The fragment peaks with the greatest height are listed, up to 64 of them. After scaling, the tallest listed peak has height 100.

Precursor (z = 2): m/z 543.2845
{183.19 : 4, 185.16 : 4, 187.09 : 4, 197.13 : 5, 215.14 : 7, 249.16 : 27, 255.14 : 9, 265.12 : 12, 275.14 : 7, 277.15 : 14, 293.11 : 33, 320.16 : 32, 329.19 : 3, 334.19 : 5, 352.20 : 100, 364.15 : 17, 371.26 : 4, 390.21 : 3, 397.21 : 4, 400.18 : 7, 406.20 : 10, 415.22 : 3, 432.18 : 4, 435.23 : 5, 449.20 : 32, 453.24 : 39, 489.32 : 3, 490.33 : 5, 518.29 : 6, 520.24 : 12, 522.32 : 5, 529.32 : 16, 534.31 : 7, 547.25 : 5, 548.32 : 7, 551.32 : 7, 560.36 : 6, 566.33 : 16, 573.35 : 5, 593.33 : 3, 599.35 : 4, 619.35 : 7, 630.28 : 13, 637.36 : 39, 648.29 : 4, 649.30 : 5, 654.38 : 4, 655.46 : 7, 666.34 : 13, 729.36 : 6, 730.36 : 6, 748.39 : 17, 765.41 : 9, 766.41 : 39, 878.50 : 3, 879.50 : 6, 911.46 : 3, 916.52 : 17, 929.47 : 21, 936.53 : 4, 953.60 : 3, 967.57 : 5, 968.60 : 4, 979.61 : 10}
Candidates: {"(carb)-LYEALTPVH": "99%"}
Modifications: carbamylation on the N-terminus
Error: -0.8 ppm
Intensity explained: 62%
From protein: Cleavage and polyadenylation specificity factor subunit 3 (CPSF3, Q9UKF6)
Peak identities: 197.13 int(PV); 215.14 int(LT); 255.14 y2; 265.12 int(YE-CO); 293.11 int(YE); 320.16 b2; 334.19 y3-H2O; 352.20 y3; 364.15 int(YEA); 415.22 int(EALT); 435.23 y4-H2O; 449.20 b3; 453.24 y4; 520.24 b4; 548.32 y5-H2O; 566.33 y5; 619.35 y6-H2O; 637.36 y6; 748.39 y7-H2O; 766.41 y7; 911.46 y8-H2O; 929.47 y8

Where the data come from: The sample was obtained from Homo sapiens. Recorded for this sample: strain: BT-474; material: cultured breast cancer cells; extract: full proteome, hydrophilic strong anion exchange fractionation; fraction: 17. MS2 fragmentation method: HCD.